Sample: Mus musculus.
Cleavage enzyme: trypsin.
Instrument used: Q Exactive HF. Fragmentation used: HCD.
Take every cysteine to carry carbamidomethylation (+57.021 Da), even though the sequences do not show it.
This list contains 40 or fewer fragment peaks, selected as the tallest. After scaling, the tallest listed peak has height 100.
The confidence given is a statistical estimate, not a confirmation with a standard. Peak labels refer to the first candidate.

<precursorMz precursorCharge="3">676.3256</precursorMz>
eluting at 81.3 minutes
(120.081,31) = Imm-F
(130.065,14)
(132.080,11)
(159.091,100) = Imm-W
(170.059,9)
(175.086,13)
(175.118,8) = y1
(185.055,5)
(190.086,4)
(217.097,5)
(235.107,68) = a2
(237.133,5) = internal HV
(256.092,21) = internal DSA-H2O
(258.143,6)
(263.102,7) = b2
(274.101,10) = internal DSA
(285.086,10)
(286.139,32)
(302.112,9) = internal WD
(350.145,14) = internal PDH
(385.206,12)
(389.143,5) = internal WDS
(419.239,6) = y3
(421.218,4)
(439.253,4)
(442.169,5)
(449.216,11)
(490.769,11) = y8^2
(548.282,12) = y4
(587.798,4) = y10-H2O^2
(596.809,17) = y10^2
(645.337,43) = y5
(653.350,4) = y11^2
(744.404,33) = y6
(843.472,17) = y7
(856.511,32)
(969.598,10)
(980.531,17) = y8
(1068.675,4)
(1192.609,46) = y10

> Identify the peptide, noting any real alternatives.
DFWDSAIPDHVVPEMLR
Confidence in the match: firm, 99%
Lower-ranked matches: n/a

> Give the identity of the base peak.
m/z 159.091 = Imm-W; the immonium ion of tryptophan.